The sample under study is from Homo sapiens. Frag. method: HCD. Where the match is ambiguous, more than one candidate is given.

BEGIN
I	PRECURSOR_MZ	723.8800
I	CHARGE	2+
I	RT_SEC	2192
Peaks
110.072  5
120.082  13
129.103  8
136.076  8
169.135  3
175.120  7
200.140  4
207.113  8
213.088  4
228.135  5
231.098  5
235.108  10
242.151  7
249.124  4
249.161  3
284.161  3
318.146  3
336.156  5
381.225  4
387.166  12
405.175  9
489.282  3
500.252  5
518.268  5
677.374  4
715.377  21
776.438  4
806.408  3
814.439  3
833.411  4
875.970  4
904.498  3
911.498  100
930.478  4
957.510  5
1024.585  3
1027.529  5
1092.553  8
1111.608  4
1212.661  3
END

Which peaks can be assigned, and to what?
175.120 -> y1 | 489.282 -> y4 | 715.377 -> y6 | 814.439 -> y7 | 911.498 -> y8 | 1024.585 -> y9 | 1111.608 -> y10 | 1212.661 -> y11 | 235.108 -> b2 | 336.156 -> b3 | 318.146 -> b3-H2O | 405.175 -> b4-H2O | 518.268 -> b5-H2O | 207.113 -> a2 | 200.140 -> NL-CO internal | 228.135 -> NL internal | 249.124 -> FT internal | 120.082 -> F immonium

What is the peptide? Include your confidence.
SFTSLPVPESNLR
Confidence: 0.90

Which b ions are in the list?
b2 and b3.

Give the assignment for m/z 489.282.
The peak at m/z 489.282 comes from y4, that is, the last 4 residues (SNLR), charge 1+.

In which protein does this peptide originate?
Telomere-associated protein RIF1 (RIF1, Q5UIP0), residues 1663 to 1675.

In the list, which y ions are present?
y1, y4, y6, y7, y8, y9, y10 and y11.